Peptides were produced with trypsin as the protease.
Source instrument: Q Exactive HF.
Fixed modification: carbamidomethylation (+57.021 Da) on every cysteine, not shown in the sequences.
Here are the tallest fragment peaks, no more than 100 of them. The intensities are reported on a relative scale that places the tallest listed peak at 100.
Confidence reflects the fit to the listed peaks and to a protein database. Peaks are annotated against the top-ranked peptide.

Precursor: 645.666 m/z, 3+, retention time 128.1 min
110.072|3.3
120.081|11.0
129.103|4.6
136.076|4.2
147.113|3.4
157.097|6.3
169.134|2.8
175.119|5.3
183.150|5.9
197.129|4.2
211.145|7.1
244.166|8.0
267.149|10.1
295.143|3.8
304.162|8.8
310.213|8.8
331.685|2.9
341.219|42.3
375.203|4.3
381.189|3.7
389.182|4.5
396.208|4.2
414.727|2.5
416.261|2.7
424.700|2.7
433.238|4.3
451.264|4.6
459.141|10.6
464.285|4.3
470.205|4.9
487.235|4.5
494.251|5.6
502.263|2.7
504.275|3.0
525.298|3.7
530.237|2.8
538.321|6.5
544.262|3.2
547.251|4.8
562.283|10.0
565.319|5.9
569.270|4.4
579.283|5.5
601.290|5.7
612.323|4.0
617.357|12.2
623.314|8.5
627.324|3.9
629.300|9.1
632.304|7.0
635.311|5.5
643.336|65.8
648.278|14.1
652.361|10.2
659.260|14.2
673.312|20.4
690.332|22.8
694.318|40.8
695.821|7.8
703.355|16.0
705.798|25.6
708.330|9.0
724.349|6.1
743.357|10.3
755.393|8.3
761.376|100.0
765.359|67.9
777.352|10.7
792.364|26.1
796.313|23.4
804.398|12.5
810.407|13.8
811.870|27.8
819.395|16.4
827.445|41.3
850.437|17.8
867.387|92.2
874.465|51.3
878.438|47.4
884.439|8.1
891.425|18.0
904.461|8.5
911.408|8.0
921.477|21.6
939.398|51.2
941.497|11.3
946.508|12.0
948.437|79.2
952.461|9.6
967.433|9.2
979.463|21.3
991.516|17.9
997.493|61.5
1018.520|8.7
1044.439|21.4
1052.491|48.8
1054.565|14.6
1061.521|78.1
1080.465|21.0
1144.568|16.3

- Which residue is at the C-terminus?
  It is lysine (K).

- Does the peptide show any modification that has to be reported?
  Yes, this peptide carries oxidation on M4.

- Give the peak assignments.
  * 129.103 = y1-H2O
* 147.113 = y1
* 381.189 = y7++
* 433.238 = y4
* 562.283 = y5
* 579.283 = b10-NH3++
* 623.314 = b11++
* 673.312 = y6-NH3
* 690.332 = y6
* 743.357 = y7-H2O
* 755.393 = b7-CH4SO
* 761.376 = y7
* 819.395 = b7
* 874.465 = y8
* 884.439 = b8-CH4SO
* 948.437 = b8
* 1061.521 = b9

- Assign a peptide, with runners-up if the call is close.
  * KLDM(+15.99)SLDELIAQENATK (0.99)
Looks chimeric with: SPAGSIVHELNPNFQPPK/3 at m/z 644.67, with y2 244.166, y3 341.219, y7 827.445, b9 878.438, b10 991.516, y9 1054.565